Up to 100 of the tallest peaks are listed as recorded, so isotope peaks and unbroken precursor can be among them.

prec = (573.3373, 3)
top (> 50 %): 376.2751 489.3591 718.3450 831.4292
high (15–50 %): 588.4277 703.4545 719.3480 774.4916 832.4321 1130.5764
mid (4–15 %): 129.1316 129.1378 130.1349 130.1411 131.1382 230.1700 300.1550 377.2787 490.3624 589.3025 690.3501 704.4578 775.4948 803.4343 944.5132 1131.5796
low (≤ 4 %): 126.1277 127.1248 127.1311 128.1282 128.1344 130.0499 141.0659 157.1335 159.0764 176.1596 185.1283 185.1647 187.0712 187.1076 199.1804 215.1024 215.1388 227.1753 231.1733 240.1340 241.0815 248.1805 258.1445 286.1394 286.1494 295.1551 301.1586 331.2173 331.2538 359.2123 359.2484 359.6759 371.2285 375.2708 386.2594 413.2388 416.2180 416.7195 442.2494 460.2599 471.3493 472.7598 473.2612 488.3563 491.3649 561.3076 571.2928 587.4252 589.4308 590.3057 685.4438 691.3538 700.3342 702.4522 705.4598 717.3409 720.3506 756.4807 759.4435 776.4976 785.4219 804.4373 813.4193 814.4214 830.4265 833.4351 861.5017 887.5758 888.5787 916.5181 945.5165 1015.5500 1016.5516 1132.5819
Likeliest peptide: [TMT6plex]-ETEEIIADVLK[TMT6plex] (almost certain)
Theoretical neutral mass: 1716.9915 Da
Precursor mass error: -0.8 ppm
Cleavages seen: 10 of 10
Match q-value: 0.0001
Protein's organism: Drosophila melanogaster
Neutral mass: 1716.990 Da
Fragment annotation: 718.3450: b4 | 831.4292: b5 | 489.3591: y2 | 376.2751: y1 | 832.4321: b5 isotope | 719.3480: b4 isotope | 703.4545: y4 | 774.4916: y5 | 588.4277: y3 | 1130.5764: b8 | 589.3025: b3 | 490.3624: y2 isotope | 803.4343: a5 | 690.3501: a4 | 944.5132: b6 | 230.1700: cleaved tag | 1131.5796: b8 isotope | 130.1349: reporter | 130.1411: reporter | 704.4578: y4 isotope | 775.4948: y5 isotope | 129.1378: reporter | 131.1382: reporter | 300.1550: int. IAD | 129.1316: reporter | 377.2787: y1 isotope | 945.5165: b6 isotope | 589.4308: y3 isotope | 187.1076: int. DV-CO | 833.4351: b5 2nd isotope | 460.2599: b2 | 359.2123: b1 | 128.1344: reporter | 127.1311: reporter | 720.3506: b4 2nd isotope | 804.4373: a5 isotope | 128.1282: reporter | 127.1248: reporter | 590.3057: b3 isotope | 887.5758: y6 | 691.3538: a4 isotope | 1015.5500: b7 | 185.1283: int. IA | 813.4193: b5-H2O | 126.1277: reporter | 561.3076: a3 | 286.1394: int. ADV | 1132.5819: b8 2nd isotope | 157.1335: int. IA-CO | 187.0712: int. AD | 756.4807: y5-H2O | 700.3342: b4-H2O | 215.1024: int. DV | 491.3649: y2 2nd isotope | 359.2484: y1-NH3 | 685.4438: y4-H2O | 888.5787: y6 isotope | 916.5181: a6 | 199.1804: int. II-CO | 1016.5516: b7 isotope | 227.1753: int. II | 301.1586: int. IAD isotope | 331.2173: a1 | 705.4598: y4 2nd isotope | 814.4214: b5-H2O isotope | 776.4976: y5 2nd isotope | 231.1733: cleaved tag isotope | 442.2494: b2-H2O | 159.0764: int. AD-CO | 413.2388: int. IIAD | 571.2928: b3-H2O | 471.3493: y2-H2O

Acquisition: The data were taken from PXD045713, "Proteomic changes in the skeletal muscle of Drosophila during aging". The sample was sourced from Drosophila melanogaster. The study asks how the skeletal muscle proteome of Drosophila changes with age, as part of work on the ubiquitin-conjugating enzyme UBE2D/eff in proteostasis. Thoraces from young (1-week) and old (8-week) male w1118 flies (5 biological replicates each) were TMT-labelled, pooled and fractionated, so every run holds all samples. Experimental condition: run type: fraction series; strain: w1118; material: thorax (skeletal muscle), male; mixed conditions: age 1 week and 8 weeks; fraction: 6. Digest: trypsin. Run on Orbitrap Fusion, fragmented with HCD.